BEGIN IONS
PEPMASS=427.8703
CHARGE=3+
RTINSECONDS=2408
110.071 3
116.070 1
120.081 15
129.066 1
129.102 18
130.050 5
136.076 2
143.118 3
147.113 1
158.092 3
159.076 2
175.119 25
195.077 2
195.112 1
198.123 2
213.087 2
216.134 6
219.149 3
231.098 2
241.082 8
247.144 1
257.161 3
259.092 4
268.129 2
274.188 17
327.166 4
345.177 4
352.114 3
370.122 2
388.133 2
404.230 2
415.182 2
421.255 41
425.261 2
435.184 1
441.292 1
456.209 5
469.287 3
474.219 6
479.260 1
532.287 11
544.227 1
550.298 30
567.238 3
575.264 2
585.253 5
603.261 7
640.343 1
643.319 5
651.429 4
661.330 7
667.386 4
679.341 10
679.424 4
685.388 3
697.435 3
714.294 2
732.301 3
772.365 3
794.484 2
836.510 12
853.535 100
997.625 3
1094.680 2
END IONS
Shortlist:
1) SKEEEEEFVR: secure
Molecular formula: C54H84N14O22
Calculated mass: 1280.5885 Da
Precursor mass error: +0.5 ppm
Backbone bonds with an ion: 8 of 9
Residues whose order the peaks leave open: S1-K2
Identified fragments: y1 = 175.119, y2 = 274.188, y3 = 421.255, y4 = 550.298, y5 = 679.341, b2 = 216.134, b3 = 345.177, b4 = 474.219, b5 = 603.261, b6 = 732.301, y1-NH3 = 158.092, y2-NH3 = 257.161, y3-NH3 = 404.230, y4-H2O = 532.287, y5-H2O = 661.330, b2-H2O = 198.123, b3-H2O = 327.166, b4-H2O = 456.209, b5-H2O = 585.253, b6-H2O = 714.294, a5 = 575.264, int(FV-CO) = 219.149, int(EE-CO) = 231.098, int(EE-H2O) = 241.082, int(FV) = 247.144, int(EE) = 259.092, int(EEE-H2O) = 370.122, int(EEE) = 388.133, immonium F = 120.081

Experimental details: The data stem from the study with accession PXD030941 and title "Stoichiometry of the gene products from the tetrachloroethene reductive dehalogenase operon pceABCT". Protease for the digest: trypsin. Which instrument? Orbitrap Exploris 480.